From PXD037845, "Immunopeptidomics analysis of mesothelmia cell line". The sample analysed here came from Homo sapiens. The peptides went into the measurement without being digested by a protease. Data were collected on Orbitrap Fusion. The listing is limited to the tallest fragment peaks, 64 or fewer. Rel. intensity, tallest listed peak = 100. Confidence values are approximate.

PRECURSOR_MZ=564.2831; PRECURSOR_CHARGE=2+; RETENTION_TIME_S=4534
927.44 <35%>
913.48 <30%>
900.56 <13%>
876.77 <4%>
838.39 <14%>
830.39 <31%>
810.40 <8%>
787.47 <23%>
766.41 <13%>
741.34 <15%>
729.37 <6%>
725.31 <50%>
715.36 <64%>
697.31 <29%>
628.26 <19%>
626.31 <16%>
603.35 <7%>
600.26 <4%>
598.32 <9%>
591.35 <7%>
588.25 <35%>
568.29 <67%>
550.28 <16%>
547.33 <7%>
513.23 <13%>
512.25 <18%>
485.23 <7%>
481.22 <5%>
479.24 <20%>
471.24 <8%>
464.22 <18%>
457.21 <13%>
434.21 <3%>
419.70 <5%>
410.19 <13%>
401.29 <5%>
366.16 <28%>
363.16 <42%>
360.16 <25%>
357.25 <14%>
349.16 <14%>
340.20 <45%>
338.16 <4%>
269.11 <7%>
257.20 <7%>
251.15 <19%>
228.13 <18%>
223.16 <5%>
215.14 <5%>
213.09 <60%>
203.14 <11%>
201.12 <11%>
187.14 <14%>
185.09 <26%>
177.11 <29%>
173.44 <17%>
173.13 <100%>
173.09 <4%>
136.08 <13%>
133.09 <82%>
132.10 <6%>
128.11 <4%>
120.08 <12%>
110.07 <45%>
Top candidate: SIPDFPMHLA (very strong)
PTMs: none
Calculated mass: 1126.5481 Da
Precursor error: +3.1 ppm
Intensity explained: 48%
Backbone bonds with an ion: 7 of 9
Organism: Homo sapiens
Neutral mass: 1126.552 Da
Identified fragments:
110.07: imm H
120.08: imm F
173.13: a2
201.12: b2
203.14: y2
340.20: y3
360.16: internal PDF
366.16: internal PMH
457.21: internal PDFP
464.22: y8++
471.24: y4
479.24: internal PMHL
513.23: internal FPMH
568.29: y5
588.25: internal PDFPM
715.36: y6
725.31: internal PDFPMH
830.39: y7
927.44: y8